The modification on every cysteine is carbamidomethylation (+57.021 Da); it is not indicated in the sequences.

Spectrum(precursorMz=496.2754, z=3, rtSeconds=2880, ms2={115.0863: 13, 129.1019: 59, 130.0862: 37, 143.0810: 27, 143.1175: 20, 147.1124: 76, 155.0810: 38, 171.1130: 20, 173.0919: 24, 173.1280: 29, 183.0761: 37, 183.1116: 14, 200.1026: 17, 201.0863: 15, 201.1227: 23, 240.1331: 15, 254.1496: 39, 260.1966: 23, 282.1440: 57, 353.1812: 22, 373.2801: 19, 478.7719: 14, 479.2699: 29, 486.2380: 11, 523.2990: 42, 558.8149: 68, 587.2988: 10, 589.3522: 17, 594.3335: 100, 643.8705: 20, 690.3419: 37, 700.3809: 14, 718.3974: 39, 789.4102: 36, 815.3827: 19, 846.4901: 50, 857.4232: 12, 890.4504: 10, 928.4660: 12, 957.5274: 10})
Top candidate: EAVAAAQKETDIIK, probability 0.99
Modified residues: none
Precursor mass error: +0.3 ppm
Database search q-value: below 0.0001
Order not fixed by the main ion series: E1-A2, A6-Q7, T10-D11
Fragment ions:
- y11(2+), 594.3335
- y1, 147.1124
- y10(2+), 558.8149
- y1-H2O, 129.1019
- b3-H2O, 282.1440
- y7, 846.4901
- y9(2+), 523.2990
- y6, 718.3974
- b2-H2O, 183.0761
- y1-NH3, 130.0862
- y8-NH3(2+), 479.2699
- AA internal, 143.0810
- a2, 173.0919
- y2, 260.1966
- b4-H2O, 353.1812
- y12(2+), 643.8705
- AV internal, 171.1130
- AV-CO internal, 143.1175
- y3, 373.2801
- y5, 589.3522
- AQ internal, 200.1026
- b2, 201.0863
- y8-H2O(2+), 478.7719
- y6-H2O, 700.3809
- AA-CO internal, 115.0863
- y8-NH3, 957.5274

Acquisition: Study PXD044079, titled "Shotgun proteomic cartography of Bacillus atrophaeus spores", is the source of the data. The analysed material came from Bacillus atrophaeus ATCC 9372. The digesting enzyme was trypsin. The instrument was Q Exactive HF.